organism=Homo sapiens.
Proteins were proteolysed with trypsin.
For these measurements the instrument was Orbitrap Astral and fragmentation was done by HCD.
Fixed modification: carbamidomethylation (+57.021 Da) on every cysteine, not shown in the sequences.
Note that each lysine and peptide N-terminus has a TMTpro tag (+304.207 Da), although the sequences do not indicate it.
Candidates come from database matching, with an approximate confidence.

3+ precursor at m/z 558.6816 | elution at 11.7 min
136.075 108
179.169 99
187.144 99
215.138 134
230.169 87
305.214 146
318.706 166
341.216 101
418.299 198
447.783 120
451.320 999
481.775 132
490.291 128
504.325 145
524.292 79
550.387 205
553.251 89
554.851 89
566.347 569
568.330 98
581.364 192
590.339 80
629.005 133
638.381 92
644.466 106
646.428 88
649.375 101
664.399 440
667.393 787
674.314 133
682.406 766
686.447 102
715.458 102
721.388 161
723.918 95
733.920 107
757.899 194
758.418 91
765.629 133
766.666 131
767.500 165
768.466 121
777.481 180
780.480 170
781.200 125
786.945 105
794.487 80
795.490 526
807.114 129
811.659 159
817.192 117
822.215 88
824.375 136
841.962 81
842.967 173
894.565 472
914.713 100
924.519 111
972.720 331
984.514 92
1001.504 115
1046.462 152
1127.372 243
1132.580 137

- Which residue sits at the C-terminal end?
  K, lysine.

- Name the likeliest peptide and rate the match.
  1. LYTLVITDK	0.99

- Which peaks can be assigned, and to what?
  - 451.320: y(1)
- 667.393: y(3)
- 682.406: b(3)
- 566.347: y(2)
- 795.490: b(4)
- 894.565: b(5)
- 664.399: b(3)-H2O
- 418.299: b(1)
- 581.364: b(2)
- 777.481: b(4)-H2O
- 780.480: y(4)
- 767.500: a(4)
- 305.214: cleaved tag
- 215.138: internal TL
- 136.075: Y immonium
- 649.375: y(3)-H2O
- 187.144: internal TL-CO